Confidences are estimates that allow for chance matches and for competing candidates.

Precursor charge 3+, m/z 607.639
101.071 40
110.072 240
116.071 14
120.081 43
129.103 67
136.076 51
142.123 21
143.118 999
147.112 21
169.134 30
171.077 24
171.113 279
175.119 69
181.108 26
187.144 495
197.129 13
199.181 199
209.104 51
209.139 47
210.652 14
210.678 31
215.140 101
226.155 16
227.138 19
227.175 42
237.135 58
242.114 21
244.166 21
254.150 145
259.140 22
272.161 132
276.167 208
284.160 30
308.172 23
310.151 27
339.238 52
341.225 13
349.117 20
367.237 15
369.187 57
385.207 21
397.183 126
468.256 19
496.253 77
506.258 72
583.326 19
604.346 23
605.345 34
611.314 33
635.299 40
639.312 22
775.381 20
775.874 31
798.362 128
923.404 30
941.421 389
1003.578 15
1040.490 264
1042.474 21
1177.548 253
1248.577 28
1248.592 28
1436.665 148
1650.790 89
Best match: GITISTAHVE[Methyl]YETETR (prob. 90%)
Elemental formula: C78H125N21O29
Intensity explained: 81%
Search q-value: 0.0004
Protein: Elongation factor Tu (tuf, P33166)
Organism: Bacillus subtilis
Precursor neutral mass: 1819.895 Da
Labelled peaks:
ion	m/z
imm. H	110.072
imm. Y	136.076
a2	143.118
b2	171.113
y1	175.119
AH-CO internal	181.108
IT-CO internal	187.144
IT-H2O internal	197.129
AH internal	209.104
HV-CO internal	209.139
IT internal	215.140
HV internal	237.135
a3	244.166
b3-H2O	254.150
y2-NH3	259.140
b3	272.161
y2	276.167
AHV internal	308.172
TAH internal	310.151
b4-H2O	367.237
STAH internal	397.183
y4	506.258
y5	635.299
y13²⁺	775.381
y6	798.362
y7-H2O	923.404
y7	941.421
y8	1040.490
y9	1177.548
y10	1248.592
y12	1436.665
y14	1650.790

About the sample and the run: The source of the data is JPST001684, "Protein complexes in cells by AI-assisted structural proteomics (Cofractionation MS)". Sampled organism(s): Bacillus subtilis subsp. subtilis str. 168. Recorded for this sample: strain: 168. The proteins were cleaved with trypsin. Source instrument: Q Exactive.